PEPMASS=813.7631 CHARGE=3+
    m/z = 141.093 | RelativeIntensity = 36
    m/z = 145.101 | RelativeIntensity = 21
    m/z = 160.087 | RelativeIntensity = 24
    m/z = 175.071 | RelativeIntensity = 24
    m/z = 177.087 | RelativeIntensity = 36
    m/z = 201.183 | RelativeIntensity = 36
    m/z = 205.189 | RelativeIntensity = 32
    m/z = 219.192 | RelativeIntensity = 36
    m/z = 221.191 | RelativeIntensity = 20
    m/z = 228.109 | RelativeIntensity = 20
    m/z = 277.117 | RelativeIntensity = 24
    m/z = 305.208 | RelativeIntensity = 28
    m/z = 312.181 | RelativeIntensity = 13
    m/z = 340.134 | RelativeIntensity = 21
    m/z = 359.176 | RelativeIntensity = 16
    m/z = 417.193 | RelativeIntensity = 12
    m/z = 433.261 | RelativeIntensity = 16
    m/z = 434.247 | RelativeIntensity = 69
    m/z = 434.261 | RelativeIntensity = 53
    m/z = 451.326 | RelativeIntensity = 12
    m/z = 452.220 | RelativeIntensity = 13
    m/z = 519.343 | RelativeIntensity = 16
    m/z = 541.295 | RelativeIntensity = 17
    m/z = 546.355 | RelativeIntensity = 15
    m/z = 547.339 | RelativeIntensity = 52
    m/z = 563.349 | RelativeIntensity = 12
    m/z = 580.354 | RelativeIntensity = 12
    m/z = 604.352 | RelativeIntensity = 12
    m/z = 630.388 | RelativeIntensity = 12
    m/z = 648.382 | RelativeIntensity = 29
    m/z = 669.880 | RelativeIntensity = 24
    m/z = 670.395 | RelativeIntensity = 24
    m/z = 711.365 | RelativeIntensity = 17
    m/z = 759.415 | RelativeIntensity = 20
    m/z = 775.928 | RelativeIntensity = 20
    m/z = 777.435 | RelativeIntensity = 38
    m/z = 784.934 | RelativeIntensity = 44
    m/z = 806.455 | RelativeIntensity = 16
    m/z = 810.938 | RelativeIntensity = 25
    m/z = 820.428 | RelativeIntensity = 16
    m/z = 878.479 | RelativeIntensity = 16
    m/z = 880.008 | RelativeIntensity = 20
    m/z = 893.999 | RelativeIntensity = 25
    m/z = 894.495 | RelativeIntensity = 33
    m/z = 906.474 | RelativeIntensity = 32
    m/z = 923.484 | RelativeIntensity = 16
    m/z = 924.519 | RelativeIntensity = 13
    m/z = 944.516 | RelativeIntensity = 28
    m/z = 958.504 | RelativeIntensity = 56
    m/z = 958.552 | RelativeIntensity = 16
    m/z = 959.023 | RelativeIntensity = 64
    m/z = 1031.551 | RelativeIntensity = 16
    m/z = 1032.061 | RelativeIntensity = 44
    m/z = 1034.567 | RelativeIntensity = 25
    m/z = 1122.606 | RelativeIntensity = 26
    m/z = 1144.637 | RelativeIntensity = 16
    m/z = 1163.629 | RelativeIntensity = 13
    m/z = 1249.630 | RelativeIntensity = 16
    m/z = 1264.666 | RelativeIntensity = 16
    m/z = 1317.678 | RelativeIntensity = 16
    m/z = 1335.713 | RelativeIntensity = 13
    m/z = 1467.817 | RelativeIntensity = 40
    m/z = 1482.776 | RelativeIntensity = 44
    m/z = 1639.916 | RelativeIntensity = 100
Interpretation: [iTRAQ8plex]-ELTEEK[iTRAQ8plex]ETAFEFLSSA
Estimated probability: 99%
Modified residues: an iTRAQ 8-plex tag on the N-terminus and an iTRAQ 8-plex tag on K6
Theoretical neutral mass: 2438.2678 Da
Mass error: -0.1 ppm
Intensity explained: 41%
Bond coverage: 13 of 15
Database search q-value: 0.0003
Protein match: Malate dehydrogenase, cytoplasmic (Mdh1, P14152)
Organism: Mus musculus
Neutral mass: 2438.267 Da
Explained peaks:
- 1639.916: b9
- 958.504: b11^2
- 434.261: b1
- 547.339: b2
- 784.934: b8^2
- 1032.061: b12^2
- 1467.817: b7
- 777.435: b4
- 177.087: y2
- 894.495: b10^2 isotope
- 906.474: b5
- 648.382: b3
- 893.999: b10^2
- 669.880: b6^2
- 759.415: b4-H2O
- 775.928: b8-H2O^2
- 519.343: a2
- 878.479: a5
- 630.388: b3-H2O

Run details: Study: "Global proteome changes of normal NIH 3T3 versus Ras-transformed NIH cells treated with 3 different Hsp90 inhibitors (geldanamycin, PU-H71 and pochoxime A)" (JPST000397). The biological material was derived from Mus musculus. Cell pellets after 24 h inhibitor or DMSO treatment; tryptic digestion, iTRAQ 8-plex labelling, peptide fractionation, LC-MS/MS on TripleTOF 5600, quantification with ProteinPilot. Sample details: material: cultured fibroblast cells; time: 24 h treatment; medium: DMEM with 10% fetal bovine serum; mixed in run: normal NIH-3T3 and Ras-transformed NIH-3T3 cells treated with vehicle (DMSO), geldanamycin, PU-H71 or pochoxime A. The digesting enzyme was trypsin. Spectra from TripleTOF 5600.